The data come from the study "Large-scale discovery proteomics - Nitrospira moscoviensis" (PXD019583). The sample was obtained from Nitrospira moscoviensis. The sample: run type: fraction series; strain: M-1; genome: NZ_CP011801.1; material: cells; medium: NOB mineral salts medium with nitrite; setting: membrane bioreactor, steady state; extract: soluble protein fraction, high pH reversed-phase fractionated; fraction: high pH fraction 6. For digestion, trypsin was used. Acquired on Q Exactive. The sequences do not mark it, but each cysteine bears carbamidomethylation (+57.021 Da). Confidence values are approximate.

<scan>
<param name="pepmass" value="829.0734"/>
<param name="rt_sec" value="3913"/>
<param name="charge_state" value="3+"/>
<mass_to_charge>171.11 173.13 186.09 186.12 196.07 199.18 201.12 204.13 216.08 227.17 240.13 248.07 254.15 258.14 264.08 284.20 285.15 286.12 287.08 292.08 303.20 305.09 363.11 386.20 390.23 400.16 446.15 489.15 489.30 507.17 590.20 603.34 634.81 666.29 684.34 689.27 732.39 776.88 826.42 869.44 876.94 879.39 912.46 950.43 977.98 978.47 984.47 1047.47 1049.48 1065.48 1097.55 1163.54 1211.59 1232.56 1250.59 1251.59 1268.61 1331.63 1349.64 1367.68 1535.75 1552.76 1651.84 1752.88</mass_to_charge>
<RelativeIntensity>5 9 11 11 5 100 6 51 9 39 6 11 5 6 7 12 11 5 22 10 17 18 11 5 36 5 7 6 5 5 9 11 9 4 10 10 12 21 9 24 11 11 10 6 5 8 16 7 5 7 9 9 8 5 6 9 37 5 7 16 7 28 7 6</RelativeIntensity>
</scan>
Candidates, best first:
#1 ILGSCMATVGQVGNLDHENVSVGK (99%)
Modified residues: only the fixed ones; Elemental formula: C103H173N31O36S2; Monoisotopic mass: 2484.2101 Da; Precursor mass error: -4.7 ppm; Protein: Large ribosomal subunit protein uL2 (rplB, A0A0K2GAK5); Organism: Nitrospira moscoviensis; Residues the ladder does not order: S4-C5, G10-Q11, G23-K24
Marked peaks:
204.13  y(2)
303.20  y(3)
390.23  y(4)
489.30  y(5)
603.34  y(6)
732.39  y(7)
869.44  y(8)
984.47  y(9)
1097.55  y(10)
1211.59  y(11)
1268.61  y(12)
634.81  y(12) 2+
1367.68  y(13)
684.34  y(13) 2+
1552.76  y(15)
776.88  y(15) 2+
1651.84  y(16)
826.42  y(16) 2+
1752.88  y(17)
876.94  y(17) 2+
912.46  y(18) 2+
977.98  y(19) 2+
227.17  b(2)
284.20  b(3)
186.12  y(2)-H2O
1251.59  y(12)-NH3
1535.75  y(15)-NH3
1049.48  y(20)-NH3 2+
199.18  a(2)
171.11  int(LG)
173.13  int(TV-CO)
186.09  int(GQ)
201.12  int(TV)
240.13  int(LGS-H2O)
248.07  int(SC)
258.14  int(LGS)
264.08  int(CM-CO)
285.15  int(VGQ)
287.08  int(GSC-H2O)
292.08  int(CM)
305.09  int(GSC)
363.11  int(CMA)
386.20  int(TVGQ)